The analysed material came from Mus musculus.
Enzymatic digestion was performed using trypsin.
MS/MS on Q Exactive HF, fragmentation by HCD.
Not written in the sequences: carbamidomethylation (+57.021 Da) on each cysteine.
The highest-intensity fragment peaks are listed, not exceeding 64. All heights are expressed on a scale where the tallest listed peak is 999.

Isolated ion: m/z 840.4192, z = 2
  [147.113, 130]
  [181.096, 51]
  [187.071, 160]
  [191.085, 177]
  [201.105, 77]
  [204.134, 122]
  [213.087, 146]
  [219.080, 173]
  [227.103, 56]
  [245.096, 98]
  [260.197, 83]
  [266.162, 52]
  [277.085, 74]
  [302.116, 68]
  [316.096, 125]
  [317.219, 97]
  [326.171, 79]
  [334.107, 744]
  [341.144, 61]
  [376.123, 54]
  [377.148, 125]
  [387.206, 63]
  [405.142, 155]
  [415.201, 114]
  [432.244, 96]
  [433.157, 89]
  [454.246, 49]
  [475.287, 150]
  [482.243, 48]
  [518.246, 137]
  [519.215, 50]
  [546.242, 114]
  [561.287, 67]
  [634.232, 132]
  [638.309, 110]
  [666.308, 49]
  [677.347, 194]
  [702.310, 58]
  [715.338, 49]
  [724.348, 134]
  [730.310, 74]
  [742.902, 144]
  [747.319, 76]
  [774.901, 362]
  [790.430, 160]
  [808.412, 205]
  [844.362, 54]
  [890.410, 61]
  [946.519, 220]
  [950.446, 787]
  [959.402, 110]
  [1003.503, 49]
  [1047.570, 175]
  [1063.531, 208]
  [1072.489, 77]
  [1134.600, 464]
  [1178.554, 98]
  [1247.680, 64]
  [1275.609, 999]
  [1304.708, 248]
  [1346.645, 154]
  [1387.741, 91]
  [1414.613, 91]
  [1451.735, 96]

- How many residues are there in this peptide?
  Residue count: 16.

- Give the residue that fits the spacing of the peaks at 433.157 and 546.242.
  Gap: 113.085 | Match: leucine or isoleucine (L/I) | Residue mass: 113.084

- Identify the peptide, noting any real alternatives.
  1. MPM[+15.9949]GLSTGVISDSQIK: highly likely

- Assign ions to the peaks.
  y1 = 147.113; a2 = 201.105; y2 = 260.197; int. PM[+15.9949]G = 302.116; int. PM[+15.9949]GL = 415.201; b4 = 433.157; y4 = 475.287; b5-CH4SO = 482.243; a5 = 518.246; b5 = 546.242; y6 = 677.347; y15-CH4SO++ = 742.902; y15++ = 774.901; y7 = 790.430; b9 = 890.410; y9 = 946.519; b10 = 1003.503; y10 = 1047.570; y11 = 1134.600; y12 = 1247.680; y13 = 1304.708; y14-CH4SO = 1387.741; y14 = 1451.735
Looks chimeric with: GEM[+15.9949]APDLPEYEDLGK, 2+, precursor 840.38. Ions: b2 = 187.071; y2 = 204.134; y3 = 317.219; b3 = 334.107; b4 = 405.142; y4 = 432.244; y5 = 561.287; y6 = 724.348; b7 = 730.310; y8 = 950.446; y9 = 1063.531; y10 = 1178.554; y11 = 1275.609; y12 = 1346.645